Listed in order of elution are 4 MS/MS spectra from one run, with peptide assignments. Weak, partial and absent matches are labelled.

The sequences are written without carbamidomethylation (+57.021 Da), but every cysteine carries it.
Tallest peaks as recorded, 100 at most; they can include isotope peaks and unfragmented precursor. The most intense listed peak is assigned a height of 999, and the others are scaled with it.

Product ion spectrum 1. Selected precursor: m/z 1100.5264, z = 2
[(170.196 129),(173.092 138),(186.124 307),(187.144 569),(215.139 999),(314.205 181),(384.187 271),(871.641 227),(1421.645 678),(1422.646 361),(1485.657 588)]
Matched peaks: 1485.657 [y13], 215.139 [b2], 314.205 [b3], 187.144 [a2], 186.124 [internal GK]
Shortlist:
1. TIVTDGKPQTDNDTGM[Oxidation]ISYK | 0.60
Neutral mass: 2199.038 Da

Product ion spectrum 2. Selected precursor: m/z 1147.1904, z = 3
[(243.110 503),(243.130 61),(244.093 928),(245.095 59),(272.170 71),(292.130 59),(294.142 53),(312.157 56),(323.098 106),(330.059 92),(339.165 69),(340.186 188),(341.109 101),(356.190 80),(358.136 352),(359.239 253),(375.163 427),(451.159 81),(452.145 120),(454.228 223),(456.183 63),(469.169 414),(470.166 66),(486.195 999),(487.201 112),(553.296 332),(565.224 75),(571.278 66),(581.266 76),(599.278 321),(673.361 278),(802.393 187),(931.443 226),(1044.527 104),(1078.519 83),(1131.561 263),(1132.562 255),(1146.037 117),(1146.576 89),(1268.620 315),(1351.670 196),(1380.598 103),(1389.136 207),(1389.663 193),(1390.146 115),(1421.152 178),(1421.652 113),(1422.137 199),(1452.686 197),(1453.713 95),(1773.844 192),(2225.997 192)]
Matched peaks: 359.239 [y3], 673.361 [y6], 802.393 [y7], 931.443 [y8], 1044.527 [y9], 1131.561 [y10], 1268.620 [y11], 1421.152 [y24(2+)], 244.093 [b2], 358.136 [b3], 486.195 [b4], 599.278 [b5], 1773.844 [y16-CH4SO], 1389.136 [y24-CH4SO(2+)], 341.109 [b3-NH3], 469.169 [b4-NH3], 581.266 [b5-H2O], 571.278 [a5], 243.110 [internal QN], 292.130 [internal YQ], 340.186 [internal IPE], 356.190 [internal NQI], 454.228 [internal PELN], 553.296 [internal PELNV], 245.095 [b2 isotope], 487.201 [b4 isotope], 1132.562 [y10 isotope], 1421.652 [y24(2+) isotope]
Shortlist:
1. DQNQIPELNVYQCGTYTM[Oxidation]HSLEEAQDIAR | 0.90
Modifications: oxidation on M18 | Theoretical neutral mass: 3438.5456 Da | Precursor mass error: +1.1 ppm | Neutral mass: 3438.549 Da

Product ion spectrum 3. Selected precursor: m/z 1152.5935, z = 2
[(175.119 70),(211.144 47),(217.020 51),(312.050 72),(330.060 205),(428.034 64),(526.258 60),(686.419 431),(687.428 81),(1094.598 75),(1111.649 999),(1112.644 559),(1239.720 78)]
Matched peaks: 175.119 [y1], 686.419 [y6], 1111.649 [y11], 1239.720 [y12], 526.258 [b5-H3PO4], 687.428 [y6 isotope], 1112.644 [y11 isotope]
Shortlist:
1. IDIS[Phospho]DLQSLQPGATVPVTLTR | 0.45
2. IDISDLQS[Phospho]LQPGATVPVTLTR | 0.45
Positional isomers that this scan does not fully resolve.
Neutral mass: 2303.172 Da

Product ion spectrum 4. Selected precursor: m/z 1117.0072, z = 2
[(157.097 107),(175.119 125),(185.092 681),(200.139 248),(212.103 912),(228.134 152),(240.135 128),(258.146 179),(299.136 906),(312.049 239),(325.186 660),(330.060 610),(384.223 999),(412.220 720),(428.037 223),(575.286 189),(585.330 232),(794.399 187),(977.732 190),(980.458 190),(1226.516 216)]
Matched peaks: 794.399 [y6], 980.458 [y8], 1226.516 [y10], 185.092 [b2], 299.136 [b3], 412.220 [b4], 575.286 [b5], 258.146 [y2-H2O], 157.097 [a2], 384.223 [a4], 200.139 [internal NI-CO], 212.103 [internal PN], 228.134 [internal NI], 325.186 [internal PNI]
Shortlist:
1. SPNIYFADVMDGEEEFIEK | 0.90
Modifications: none | Theoretical neutral mass: 2231.9933 Da | Precursor mass error: +2.9 ppm | Neutral mass: 2232.000 Da

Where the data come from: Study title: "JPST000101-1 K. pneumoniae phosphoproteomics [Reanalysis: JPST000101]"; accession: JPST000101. The sample was prepared from Klebsiella pneumoniae. Phosphoproteomics of bacteria using a phosphopeptide enrichment protocol designed to identify over 1000 phosphopeptides from a single bacterial sample, used to define serine/threonine phosphorylation motifs. Experimental condition: extract: phosphopeptide enrichment. Enzyme: trypsin. The measurements were made on TripleTOF 5600.